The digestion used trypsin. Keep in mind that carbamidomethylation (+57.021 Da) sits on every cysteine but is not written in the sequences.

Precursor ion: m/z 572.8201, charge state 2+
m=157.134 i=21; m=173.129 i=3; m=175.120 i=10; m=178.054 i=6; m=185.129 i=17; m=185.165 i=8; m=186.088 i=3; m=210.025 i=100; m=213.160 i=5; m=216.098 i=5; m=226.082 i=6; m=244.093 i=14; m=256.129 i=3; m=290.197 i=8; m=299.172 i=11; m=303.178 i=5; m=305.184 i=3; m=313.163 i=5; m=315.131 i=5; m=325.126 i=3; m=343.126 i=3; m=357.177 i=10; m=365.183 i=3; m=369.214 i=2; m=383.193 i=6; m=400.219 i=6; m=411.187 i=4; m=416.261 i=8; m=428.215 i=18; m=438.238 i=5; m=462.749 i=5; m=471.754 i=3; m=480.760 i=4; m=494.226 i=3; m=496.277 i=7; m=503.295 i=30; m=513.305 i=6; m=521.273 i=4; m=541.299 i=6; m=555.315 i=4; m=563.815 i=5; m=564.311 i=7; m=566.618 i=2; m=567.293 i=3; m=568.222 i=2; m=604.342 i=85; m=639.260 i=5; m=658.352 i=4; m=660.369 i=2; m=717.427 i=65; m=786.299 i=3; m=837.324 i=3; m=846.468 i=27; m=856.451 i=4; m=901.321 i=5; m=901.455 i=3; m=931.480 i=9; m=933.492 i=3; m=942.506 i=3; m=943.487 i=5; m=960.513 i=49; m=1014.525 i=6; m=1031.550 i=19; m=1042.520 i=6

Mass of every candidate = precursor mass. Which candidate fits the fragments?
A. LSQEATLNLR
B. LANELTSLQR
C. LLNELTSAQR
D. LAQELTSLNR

Candidate B.

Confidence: very strong, 99%
Peak identities:
y1 +R	175.12
y2 +Q	303.18
y3 +L	416.26
y4 +S	503.30
y5 +T	604.34
y6 +L	717.43
y7 +E	846.47
y8 +N	960.51
y8 2+	480.76
y9 +A	1031.55
b2 +LA	185.13
b3 +N	299.17
b4 +E	428.22
b5 +L	541.30
y8-H2O	942.51
y8-NH3	943.49
y8-H2O 2+	471.75
y9-NH3	1014.53
b4-NH3	411.19
a2	157.13
a4	400.22
a5	513.31
parent-H2O 2+	563.82
parent-NH3 2+	564.31
int. AN	186.09
int. NE-CO	216.10
int. NE-H2O	226.08
int. NE	244.09
int. ANE	315.13
int. NEL	357.18